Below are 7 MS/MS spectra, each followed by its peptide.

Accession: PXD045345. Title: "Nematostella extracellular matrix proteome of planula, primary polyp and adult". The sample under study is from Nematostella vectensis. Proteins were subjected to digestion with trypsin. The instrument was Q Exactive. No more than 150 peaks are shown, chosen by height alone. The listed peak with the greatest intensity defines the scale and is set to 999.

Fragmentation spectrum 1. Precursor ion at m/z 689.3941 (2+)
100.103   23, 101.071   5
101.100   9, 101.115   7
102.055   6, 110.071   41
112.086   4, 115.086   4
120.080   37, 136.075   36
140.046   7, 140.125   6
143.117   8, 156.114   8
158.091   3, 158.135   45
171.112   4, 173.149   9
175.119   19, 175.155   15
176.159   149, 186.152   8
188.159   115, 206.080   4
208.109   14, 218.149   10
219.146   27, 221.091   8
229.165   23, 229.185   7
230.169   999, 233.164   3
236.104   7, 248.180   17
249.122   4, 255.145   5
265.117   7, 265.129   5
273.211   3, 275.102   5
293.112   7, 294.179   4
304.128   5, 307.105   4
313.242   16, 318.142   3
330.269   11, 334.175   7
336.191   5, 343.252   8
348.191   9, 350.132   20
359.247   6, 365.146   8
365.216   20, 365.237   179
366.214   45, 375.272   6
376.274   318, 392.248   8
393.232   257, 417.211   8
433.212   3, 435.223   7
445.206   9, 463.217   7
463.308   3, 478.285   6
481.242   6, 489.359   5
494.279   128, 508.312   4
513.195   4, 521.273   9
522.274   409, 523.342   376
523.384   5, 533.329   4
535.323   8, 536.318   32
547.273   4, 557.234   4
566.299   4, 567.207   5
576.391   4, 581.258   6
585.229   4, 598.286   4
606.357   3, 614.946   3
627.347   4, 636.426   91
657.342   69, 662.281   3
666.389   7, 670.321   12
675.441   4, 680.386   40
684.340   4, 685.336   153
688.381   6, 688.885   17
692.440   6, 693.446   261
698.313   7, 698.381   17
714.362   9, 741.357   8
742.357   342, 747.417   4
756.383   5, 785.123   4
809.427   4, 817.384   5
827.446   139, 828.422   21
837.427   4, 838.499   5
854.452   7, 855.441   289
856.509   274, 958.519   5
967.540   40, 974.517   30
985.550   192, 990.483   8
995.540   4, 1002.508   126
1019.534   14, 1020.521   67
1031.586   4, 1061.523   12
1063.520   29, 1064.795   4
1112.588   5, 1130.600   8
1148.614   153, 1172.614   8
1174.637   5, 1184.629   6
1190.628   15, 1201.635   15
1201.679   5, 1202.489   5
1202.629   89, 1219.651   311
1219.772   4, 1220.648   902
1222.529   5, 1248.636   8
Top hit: [TMT6plex]-YEYGIFK[TMT6plex]
Estimated confidence: very strong, 99%
Matched intensity: 64%
Order taken from the database: none
Fragment annotation: Imm-E at 102.055, Imm-F at 120.080, Imm-Y at 136.075, internal GI-CO at 143.117, internal GI at 171.112, internal YG at 221.091, intact tag at 230.169, internal EY-CO at 265.117, internal EY-H2O at 275.102, internal EY at 293.112, internal YGI at 334.175, internal EYG at 350.132, y1-NH3 at 359.247, a1 at 365.237, y1 at 376.274, b1 at 393.232, internal EYGI at 463.217, internal YGIF at 481.242, a2 at 494.279, b2 at 522.274, y2 at 523.342, y3 at 636.426, a3 at 657.342, precursor-H2O++ at 680.386, b3 at 685.336, y4 at 693.446, a4 at 714.362, b4 at 742.357, a5 at 827.446, b5-H2O at 837.427, b5 at 855.441, y5 at 856.509, y6-H2O at 967.540, a6 at 974.517, y6 at 985.550, b6 at 1002.508

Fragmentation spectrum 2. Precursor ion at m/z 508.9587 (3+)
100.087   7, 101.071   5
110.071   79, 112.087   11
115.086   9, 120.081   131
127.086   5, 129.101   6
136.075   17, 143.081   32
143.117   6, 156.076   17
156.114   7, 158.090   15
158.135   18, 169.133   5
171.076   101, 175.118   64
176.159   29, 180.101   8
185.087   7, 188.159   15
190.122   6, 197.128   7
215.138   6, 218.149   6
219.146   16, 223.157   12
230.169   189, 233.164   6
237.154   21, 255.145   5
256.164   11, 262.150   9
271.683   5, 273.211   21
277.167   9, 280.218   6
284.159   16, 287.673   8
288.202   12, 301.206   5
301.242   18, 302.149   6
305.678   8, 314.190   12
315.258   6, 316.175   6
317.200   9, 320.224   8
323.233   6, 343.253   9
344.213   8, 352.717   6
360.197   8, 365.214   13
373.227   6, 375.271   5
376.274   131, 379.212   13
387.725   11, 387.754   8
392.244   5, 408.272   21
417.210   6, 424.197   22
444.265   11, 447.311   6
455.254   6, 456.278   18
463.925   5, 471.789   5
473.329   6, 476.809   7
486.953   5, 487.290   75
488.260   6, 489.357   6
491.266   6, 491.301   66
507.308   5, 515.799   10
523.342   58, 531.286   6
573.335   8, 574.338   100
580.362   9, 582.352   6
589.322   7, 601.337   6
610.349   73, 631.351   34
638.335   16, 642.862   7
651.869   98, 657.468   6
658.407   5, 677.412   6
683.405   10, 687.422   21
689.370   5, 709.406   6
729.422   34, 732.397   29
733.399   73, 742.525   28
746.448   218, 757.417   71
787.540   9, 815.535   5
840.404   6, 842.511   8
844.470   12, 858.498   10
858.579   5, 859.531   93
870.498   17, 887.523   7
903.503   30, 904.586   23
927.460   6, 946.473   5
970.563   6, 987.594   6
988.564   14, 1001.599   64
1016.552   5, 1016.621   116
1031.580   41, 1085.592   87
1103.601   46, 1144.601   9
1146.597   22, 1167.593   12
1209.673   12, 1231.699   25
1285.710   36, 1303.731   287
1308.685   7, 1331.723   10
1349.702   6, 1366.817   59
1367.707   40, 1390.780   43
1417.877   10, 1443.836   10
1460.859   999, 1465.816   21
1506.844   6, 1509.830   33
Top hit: [TMT6plex]-SRPGFLM[Oxidation]DK[TMT6plex]
Estimated confidence: very strong, 99%
Matched intensity: 24%
Order taken from the database: P3-G4
Fragment annotation: Imm-R-NH3 at 112.087, Imm-F at 120.081, intact tag at 230.169, b2++ at 237.154, b3-NH3++ at 277.167, b4-NH3++ at 305.678, b4++ at 314.190, b1 at 317.200, y1 at 376.274, b5-NH3++ at 379.212, b5++ at 387.725, b6++ at 444.265, b2-NH3 at 456.278, y2 at 491.301, y3-CH4SO at 574.338, b4-NH3 at 610.349, y3 at 638.335, y4-CH4SO at 687.422, b5-NH3 at 757.417, a6 at 859.531, b6-NH3 at 870.498, b6 at 887.523, b7-CH4SO at 970.563, y7-CH4SO at 988.564, b7-H2O at 1016.552, b8-CH4SO at 1085.592

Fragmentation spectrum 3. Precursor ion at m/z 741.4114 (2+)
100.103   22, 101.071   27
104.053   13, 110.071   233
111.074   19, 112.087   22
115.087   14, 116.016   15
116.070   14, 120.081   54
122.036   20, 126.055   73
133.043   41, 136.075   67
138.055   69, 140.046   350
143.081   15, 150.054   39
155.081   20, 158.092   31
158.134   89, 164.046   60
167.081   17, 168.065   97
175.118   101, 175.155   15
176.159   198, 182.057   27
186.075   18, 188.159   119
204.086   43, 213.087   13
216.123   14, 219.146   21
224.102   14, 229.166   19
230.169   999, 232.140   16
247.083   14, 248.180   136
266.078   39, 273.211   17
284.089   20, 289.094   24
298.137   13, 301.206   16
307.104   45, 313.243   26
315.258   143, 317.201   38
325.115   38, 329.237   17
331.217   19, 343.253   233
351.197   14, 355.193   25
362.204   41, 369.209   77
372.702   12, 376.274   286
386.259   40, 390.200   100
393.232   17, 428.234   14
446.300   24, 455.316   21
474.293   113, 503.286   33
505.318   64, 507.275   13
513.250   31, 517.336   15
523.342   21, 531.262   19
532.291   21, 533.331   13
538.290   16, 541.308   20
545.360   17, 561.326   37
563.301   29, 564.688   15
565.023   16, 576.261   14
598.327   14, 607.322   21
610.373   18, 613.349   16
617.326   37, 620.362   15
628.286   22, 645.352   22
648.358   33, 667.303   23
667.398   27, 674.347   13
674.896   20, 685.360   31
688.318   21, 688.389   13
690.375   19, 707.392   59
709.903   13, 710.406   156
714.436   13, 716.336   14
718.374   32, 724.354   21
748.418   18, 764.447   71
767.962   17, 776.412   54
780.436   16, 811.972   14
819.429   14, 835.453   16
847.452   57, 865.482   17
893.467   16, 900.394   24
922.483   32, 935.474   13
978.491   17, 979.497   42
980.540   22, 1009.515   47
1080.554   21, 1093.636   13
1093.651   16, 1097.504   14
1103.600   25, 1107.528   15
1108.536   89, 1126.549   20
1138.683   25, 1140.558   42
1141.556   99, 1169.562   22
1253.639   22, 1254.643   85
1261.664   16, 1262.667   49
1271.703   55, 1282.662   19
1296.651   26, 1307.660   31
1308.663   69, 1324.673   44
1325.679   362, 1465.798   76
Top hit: [TMT6plex]-C[Carbamidomethyl]INTPGSFK[TMT6plex]
Estimated confidence: strong, 90%
Matched intensity: 24%
Order taken from the database: none
Fragment annotation: Imm-F at 120.081, Imm-C(cam) at 133.043, intact tag at 230.169, a1 at 362.204, y1 at 376.274, b1 at 390.200, b2 at 503.286, y2 at 523.342, y3 at 610.373, b3 at 617.326, y4 at 667.398, a4 at 690.375, b4 at 718.374, y5 at 764.447

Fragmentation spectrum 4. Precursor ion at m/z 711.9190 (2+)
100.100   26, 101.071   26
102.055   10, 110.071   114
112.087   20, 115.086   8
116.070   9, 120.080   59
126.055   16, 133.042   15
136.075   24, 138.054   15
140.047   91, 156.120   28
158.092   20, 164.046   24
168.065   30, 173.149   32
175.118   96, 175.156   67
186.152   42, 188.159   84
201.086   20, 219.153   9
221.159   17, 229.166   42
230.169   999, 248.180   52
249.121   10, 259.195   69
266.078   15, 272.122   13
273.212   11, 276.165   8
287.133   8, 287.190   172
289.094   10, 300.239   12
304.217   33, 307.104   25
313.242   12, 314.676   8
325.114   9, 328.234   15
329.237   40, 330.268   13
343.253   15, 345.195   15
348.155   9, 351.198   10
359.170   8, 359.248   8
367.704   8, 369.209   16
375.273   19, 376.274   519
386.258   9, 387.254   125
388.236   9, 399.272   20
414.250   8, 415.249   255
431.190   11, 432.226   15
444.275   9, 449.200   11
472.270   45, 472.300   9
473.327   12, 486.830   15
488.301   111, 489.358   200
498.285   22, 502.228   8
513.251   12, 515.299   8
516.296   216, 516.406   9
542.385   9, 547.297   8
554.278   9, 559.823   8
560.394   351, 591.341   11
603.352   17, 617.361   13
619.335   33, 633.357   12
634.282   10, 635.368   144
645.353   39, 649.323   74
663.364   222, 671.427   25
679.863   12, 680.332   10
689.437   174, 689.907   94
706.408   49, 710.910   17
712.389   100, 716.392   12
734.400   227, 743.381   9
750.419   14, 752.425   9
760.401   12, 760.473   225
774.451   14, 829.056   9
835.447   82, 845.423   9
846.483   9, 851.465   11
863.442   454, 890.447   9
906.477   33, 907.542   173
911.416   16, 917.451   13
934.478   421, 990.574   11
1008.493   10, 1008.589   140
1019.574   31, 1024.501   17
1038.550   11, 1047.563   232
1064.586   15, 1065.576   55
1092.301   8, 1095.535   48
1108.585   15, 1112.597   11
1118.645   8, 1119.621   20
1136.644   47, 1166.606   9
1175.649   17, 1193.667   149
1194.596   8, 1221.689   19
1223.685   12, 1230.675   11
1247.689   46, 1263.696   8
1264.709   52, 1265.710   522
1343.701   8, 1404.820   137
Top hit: [TMT6plex]-GQTFAEALK[TMT6plex]
Estimated confidence: very strong, 99%
Matched intensity: 65%
Order taken from the database: none
Fragment annotation: Imm-Q at 101.071, Imm-E at 102.055, Imm-F at 120.080, internal AE at 201.086, intact tag at 230.169, internal TF at 249.121, a1 at 259.195, internal AEA at 272.122, b1 at 287.190, internal FAE at 348.155, y1-NH3 at 359.248, y1 at 376.274, a2 at 387.254, b2 at 415.249, internal TFAE at 449.200, a3 at 488.301, y2 at 489.358, b3-H2O at 498.285, b3 at 516.296, y3-H2O at 542.385, y8-H2O++ at 559.823, y3 at 560.394, a4 at 635.368, b4-H2O at 645.353, b4 at 663.364, y4-H2O at 671.427, y4 at 689.437, a5 at 706.408, b5-H2O at 716.392, b5 at 734.400, y5 at 760.473, a6 at 835.447, b6 at 863.442, y6 at 907.542, b7-NH3 at 917.451, b7 at 934.478, y7-H2O at 990.574, y7 at 1008.589, a8 at 1019.574, b8 at 1047.563, y8-H2O at 1118.645, y8-NH3 at 1119.621, y8 at 1136.644

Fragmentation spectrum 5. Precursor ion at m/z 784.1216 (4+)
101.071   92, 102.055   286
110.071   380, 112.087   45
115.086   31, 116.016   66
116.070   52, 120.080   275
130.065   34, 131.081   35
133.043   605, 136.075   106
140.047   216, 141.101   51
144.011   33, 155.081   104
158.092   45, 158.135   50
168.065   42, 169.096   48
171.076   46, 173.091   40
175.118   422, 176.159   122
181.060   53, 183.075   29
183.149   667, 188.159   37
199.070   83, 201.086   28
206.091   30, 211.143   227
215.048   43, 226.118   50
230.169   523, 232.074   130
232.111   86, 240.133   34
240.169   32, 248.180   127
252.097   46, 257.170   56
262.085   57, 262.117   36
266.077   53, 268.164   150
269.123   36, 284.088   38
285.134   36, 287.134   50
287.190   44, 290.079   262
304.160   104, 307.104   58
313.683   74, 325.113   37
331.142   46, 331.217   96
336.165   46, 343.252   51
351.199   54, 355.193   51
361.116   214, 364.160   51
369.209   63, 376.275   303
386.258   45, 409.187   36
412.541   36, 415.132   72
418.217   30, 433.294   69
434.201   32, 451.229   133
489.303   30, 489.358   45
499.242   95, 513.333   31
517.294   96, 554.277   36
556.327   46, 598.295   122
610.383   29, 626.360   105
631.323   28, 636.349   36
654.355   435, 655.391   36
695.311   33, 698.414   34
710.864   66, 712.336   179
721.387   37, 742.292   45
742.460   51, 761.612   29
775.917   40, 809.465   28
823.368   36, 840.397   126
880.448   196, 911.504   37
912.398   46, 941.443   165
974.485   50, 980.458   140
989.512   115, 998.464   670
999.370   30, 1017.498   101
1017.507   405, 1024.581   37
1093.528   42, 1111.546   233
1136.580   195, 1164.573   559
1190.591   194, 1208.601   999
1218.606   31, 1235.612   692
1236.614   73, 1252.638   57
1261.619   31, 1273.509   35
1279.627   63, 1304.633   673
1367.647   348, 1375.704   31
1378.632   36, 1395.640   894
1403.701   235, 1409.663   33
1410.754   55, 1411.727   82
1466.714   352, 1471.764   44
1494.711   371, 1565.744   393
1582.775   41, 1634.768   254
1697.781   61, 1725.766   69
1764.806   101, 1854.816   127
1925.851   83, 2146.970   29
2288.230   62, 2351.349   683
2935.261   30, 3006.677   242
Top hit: [TMT6plex]-TWHPEHFAC[Carbamidomethyl]VAC[Carbamidomethyl]EAPLGTQNFFER
Estimated confidence: very strong, 99%
Matched intensity: 69%
Order taken from the database: P4-E5
Fragment annotation: Imm-Q at 101.071, Imm-E at 102.055, Imm-H at 110.071, Imm-R-NH3 at 112.087, Imm-F at 120.080, Imm-C(cam) at 133.043, internal AP-CO at 141.101, y1-NH3 at 158.092, internal AP at 169.096, internal EA-CO at 173.091, y1 at 175.118, internal EA-H2O at 183.075, internal PL-CO at 183.149, internal EA at 201.086, internal PL at 211.143, y3++ at 226.118, intact tag at 230.169, internal AC[Carbamidomethyl] at 232.074, internal C[Carbamidomethyl]E-CO at 262.085, internal NF at 262.117, internal PLG at 268.164, internal HF at 285.134, y2-NH3 at 287.134, internal C[Carbamidomethyl]E at 290.079, y2 at 304.160, internal AC[Carbamidomethyl]V at 331.142, b1 at 331.217, internal AC[Carbamidomethyl]E at 361.116, internal HPE at 364.160, internal PLGT at 369.209, internal NFF at 409.187, b8+++ at 412.541, y3-NH3 at 434.201, y3 at 451.229, a2 at 489.303, b2 at 517.294, y4 at 598.295, a3 at 626.360, y11-H2O++ at 631.323, b3 at 654.355, y5-NH3 at 695.311, y5 at 712.336, internal PEHFAC[Carbamidomethyl] at 742.292, y6-NH3 at 823.368, y6 at 840.397, b5 at 880.448, y7 at 941.443, y8-H2O at 980.458, a6 at 989.512, y8 at 998.464, b6 at 1017.507, y9-H2O at 1093.528, y9 at 1111.546, a7 at 1136.580, b7 at 1164.573, y10-H2O at 1190.591, y10 at 1208.601, b8 at 1235.612, b8 13C at 1236.614, y11-H2O at 1261.619, y11 at 1279.627, a9 at 1367.647, b9 at 1395.640, a10 at 1466.714, b10 at 1494.711, b11 at 1565.744, a12 at 1697.781, b12 at 1725.766, b13 at 1854.816, b14 at 1925.851

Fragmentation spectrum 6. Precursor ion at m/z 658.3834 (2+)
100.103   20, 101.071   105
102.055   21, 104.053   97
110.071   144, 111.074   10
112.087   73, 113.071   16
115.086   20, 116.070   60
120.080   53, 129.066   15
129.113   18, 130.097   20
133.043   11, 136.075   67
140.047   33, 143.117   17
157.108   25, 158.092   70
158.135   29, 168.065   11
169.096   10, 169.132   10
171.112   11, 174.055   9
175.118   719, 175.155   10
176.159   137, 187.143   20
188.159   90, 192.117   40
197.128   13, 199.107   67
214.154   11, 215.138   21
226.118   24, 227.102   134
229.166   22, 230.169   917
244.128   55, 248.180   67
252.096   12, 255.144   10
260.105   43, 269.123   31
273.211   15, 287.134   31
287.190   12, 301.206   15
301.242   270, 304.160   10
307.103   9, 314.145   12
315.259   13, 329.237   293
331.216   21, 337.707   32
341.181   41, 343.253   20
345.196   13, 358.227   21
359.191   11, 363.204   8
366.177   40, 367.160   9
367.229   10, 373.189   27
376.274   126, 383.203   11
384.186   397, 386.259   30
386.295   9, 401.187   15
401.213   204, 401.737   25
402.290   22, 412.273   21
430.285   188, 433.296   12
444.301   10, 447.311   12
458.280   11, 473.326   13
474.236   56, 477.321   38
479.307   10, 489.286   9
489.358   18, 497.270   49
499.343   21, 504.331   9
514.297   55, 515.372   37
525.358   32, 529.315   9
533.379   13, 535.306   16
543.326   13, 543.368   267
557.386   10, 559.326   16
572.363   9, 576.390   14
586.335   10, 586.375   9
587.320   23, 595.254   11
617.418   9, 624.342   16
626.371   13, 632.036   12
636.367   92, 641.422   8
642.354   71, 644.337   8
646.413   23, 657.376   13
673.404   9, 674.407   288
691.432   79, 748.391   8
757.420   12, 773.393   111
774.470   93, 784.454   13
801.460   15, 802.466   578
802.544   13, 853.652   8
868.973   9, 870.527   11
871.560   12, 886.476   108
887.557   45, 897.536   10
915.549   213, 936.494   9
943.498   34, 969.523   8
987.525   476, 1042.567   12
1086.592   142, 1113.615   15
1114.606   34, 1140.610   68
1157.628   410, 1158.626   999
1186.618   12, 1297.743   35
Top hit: [TMT6plex]-VTLMQIPER
Estimated confidence: very strong, 99%
Matched intensity: 61%
Order taken from the database: none
Fragment annotation: Imm-Q at 101.071, Imm-E at 102.055, Imm-M at 104.053, Imm-R-NH3 at 112.087, Imm-R at 129.113, y1-H2O at 157.108, y1-NH3 at 158.092, y1 at 175.118, internal TL-CO at 187.143, internal TL-H2O at 197.128, internal PE-CO at 199.107, internal TL at 215.138, internal PE at 227.102, intact tag at 230.169, internal MQ at 260.105, y2-NH3 at 287.134, a1 at 301.242, y2 at 304.160, b1 at 329.237, internal LMQ at 373.189, y3-H2O at 383.203, y3-NH3 at 384.186, y3 at 401.213, a2 at 402.290, b2-H2O at 412.273, b2 at 430.285, internal TLMQ at 474.236, y4-NH3 at 497.270, y4 at 514.297, a3 at 515.372, b3-H2O at 525.358, b3 at 543.368, y5-H2O at 624.342, y5 at 642.354, a4 at 646.413, b4 at 674.407, y6 at 773.393, a5 at 774.470, b5-H2O at 784.454, b5 at 802.466, y7 at 886.476, a6 at 887.557, b6-H2O at 897.536, b6 at 915.549, y8-H2O at 969.523, y8 at 987.525

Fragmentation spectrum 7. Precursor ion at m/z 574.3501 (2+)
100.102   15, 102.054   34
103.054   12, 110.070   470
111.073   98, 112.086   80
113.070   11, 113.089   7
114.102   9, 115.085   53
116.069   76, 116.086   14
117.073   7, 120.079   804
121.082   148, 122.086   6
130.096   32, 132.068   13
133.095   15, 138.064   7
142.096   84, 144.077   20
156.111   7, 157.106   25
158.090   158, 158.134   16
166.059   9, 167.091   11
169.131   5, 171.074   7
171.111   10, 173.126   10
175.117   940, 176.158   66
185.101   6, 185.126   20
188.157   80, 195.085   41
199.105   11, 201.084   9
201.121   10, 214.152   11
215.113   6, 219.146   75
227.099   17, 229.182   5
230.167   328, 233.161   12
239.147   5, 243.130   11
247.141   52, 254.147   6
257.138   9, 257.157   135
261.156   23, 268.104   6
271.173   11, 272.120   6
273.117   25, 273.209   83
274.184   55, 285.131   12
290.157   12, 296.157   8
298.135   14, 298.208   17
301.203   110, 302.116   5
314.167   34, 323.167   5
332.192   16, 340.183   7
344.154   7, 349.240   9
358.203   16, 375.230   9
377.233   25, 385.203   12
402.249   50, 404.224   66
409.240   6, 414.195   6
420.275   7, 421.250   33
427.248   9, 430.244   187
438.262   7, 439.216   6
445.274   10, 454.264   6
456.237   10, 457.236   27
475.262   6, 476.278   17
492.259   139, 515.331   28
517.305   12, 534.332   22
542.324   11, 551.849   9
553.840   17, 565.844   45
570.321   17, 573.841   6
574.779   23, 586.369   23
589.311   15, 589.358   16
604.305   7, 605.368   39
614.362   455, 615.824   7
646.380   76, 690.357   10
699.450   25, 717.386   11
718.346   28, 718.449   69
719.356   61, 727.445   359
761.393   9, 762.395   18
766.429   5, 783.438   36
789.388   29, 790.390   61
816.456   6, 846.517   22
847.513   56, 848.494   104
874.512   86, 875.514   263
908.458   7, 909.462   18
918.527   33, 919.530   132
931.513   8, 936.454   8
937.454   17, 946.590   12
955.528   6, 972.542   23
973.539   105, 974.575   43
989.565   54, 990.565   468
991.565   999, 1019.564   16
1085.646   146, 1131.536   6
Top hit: [TMT6plex]-AELALFVR
Estimated confidence: very strong, 99%
Matched intensity: 50%
Order taken from the database: none
Fragment annotation: Imm-E at 102.054, Imm-R-NH3 at 112.086, Imm-R-NH3 13C at 113.089, Imm-F at 120.079, Imm-F 13C at 121.082, Imm-F 13C2 at 122.086, y1-H2O at 157.106, y1-NH3 at 158.090, y1 at 175.117, internal LA at 185.126, internal FV-CO at 219.146, intact tag at 230.167, internal LF-CO at 233.161, internal EL at 243.130, internal FV at 247.141, y2-NH3 at 257.157, internal LF at 261.156, a1 at 273.209, y2 at 274.184, internal ELA-H2O at 296.157, internal LAL at 298.208, b1 at 301.203, internal ELA at 314.167, internal ALF at 332.192, a2 at 402.249, y3-NH3 at 404.224, y3 at 421.250, internal ELAL at 427.248, b2 at 430.244, internal LALF at 445.274, a3 at 515.331, y4-NH3 at 517.305, y4 at 534.332, a4 at 586.369, y5 at 605.368, b4 at 614.362, a5 at 699.450, y6 at 718.449, b5 at 727.445, a6 at 846.517, b6 at 874.512